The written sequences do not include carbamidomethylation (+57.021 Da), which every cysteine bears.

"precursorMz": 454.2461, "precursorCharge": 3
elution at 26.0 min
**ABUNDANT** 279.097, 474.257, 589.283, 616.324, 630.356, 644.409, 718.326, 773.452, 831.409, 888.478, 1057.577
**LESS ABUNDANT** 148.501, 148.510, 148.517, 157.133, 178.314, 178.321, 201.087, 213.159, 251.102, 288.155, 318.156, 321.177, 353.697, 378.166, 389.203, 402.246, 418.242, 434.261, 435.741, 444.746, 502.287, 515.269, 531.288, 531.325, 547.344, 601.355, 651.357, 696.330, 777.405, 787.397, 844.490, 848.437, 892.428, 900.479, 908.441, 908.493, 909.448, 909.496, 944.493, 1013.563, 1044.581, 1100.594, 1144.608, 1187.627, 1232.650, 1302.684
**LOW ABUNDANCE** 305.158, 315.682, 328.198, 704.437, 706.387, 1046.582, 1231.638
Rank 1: HYRDELIISSK (0.99)
Mods: none
Precursor mass error: +1.3 ppm
Backbone bonds with an ion: 9 of 10
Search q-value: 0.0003
Order not fixed by the main ion series: H1-Y2
Fragment matches:
- y3, 321.18
- y4, 434.26
- y5, 547.34
- z3, 305.16
- z4, 418.24
- z5, 531.33
- z6, 644.41
- z7, 773.45
- z8, 888.48
- z8^2+, 444.75
- z9, 1044.58
- c2, 318.16
- c3, 474.26
- c4, 589.28
- c5, 718.33
- c6, 831.41
- c7, 944.49
- c8, 1057.58
- c9, 1144.61
- c10, 1231.64
- c10^2+, 616.32
- b7-18, 909.45
- int ISS, 288.16

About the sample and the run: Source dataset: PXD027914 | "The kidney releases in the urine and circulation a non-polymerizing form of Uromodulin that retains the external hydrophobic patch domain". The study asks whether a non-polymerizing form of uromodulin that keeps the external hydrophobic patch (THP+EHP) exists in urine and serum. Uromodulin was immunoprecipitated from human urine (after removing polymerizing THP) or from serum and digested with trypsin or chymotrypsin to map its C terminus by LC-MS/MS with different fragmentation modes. Recorded for this sample: organism: Homo sapiens; method: Orbitrap Fusion Lumos, trypsin digest, EThcD. Peptides were generated by digestion with trypsin. Spectra were acquired by EThcD fragmentation.